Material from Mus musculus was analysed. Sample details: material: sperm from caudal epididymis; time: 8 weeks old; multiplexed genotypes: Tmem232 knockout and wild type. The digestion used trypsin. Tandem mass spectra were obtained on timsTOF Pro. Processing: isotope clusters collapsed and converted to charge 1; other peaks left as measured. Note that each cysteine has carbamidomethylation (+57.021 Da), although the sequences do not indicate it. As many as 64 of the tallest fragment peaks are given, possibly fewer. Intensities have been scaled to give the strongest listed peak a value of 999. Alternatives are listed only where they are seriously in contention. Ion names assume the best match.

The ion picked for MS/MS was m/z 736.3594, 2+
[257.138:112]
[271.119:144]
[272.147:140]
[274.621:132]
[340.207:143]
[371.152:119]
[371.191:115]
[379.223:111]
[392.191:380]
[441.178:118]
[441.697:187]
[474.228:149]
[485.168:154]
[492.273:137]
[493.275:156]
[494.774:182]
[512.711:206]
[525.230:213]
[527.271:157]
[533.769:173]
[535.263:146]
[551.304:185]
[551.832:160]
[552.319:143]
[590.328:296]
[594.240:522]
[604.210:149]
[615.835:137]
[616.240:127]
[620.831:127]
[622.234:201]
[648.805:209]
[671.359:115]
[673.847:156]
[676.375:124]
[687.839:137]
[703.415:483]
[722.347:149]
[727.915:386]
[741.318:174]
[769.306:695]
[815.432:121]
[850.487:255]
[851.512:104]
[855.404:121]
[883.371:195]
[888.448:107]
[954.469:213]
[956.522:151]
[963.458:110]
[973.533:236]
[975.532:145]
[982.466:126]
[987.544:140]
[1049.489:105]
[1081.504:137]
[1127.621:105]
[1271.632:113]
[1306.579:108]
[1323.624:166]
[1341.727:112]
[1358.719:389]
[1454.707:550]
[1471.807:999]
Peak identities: 392.191 (y3 +NMK); 590.328 (y5 +VV); 703.415 (y6 +L); 850.487 (y7 +F); 987.544 (y8 +H); 622.234 (b4); 769.306 (b5 +F); 441.697 (b6++ +L); 963.458 (b7-H2O); 594.240 (a4)
First choice: EW(diox)HHFLVVNMK 85%
Modifications: dioxidation on W2 | Monoisotopic mass: 1470.7078 Da | Explained intensity: 25% | Measured neutral mass: 1470.704 Da